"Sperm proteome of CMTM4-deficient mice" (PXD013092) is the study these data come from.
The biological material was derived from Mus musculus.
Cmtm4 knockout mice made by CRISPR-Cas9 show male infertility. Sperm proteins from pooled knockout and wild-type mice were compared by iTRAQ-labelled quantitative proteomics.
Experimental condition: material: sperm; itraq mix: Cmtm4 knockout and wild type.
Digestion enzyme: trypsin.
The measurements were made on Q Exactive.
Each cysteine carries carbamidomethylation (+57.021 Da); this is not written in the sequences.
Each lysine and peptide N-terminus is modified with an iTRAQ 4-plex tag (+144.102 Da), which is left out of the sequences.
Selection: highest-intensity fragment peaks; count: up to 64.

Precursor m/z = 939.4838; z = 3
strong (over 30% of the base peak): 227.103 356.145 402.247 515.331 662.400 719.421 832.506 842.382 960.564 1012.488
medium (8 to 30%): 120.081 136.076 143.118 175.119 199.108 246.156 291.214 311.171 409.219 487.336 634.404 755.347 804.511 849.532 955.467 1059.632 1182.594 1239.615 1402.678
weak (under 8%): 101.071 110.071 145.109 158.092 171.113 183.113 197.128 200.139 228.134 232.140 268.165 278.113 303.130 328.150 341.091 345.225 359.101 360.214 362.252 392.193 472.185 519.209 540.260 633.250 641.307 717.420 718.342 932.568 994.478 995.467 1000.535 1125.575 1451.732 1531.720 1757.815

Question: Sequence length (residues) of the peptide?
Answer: A total of 25 residues.

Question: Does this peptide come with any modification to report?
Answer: None to report.

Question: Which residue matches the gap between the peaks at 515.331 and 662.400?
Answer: A residue mass of 147.068, that of phenylalanine (F), matches the observed gap of 147.069.

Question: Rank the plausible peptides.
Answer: SLGLFGIQVPEEYGGLGLSNTMYAR
How sure: secure, 99%

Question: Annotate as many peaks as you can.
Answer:
y1+: 175.119
y2+: 246.156
y3+: 409.219
y4+: 540.260
y5+: 641.307
y6+: 755.347
y7+: 842.382
y8+: 955.467
y9+: 1012.488
y10+: 1125.575
y11+: 1182.594
y12+: 1239.615
y13+: 1402.678
y14+: 1531.720
y16+: 1757.815
b1+: 232.140
b2+: 345.225
b3+: 402.247
b4+: 515.331
b5+: 662.400
b6+: 719.421
b7+: 832.506
b8+: 960.564
b9+: 1059.632
y1-NH3+: 158.092
y3-NH3+: 392.193
y9-H2O+: 994.478
y9-NH3+: 995.467
a4+: 487.336
a5+: 634.404
a7+: 804.511
a8+: 932.568
internal LG-CO: 143.118
internal LG: 171.113
internal VP: 197.128
internal PE-CO: 199.108
internal QV-CO: 200.139
internal PE: 227.103
internal QV: 228.134
internal YGG: 278.113
internal SNT: 303.130
internal PEE: 356.145
internal PEEY: 519.209
internal PEEYGG: 633.250
immonium Q: 101.071
immonium F: 120.081
immonium Y: 136.076
intact tag: 145.109

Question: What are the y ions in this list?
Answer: y1, y2, y3, y4, y5, y6, y7, y8, y9, y10, y11, y12, y13, y14 and y16.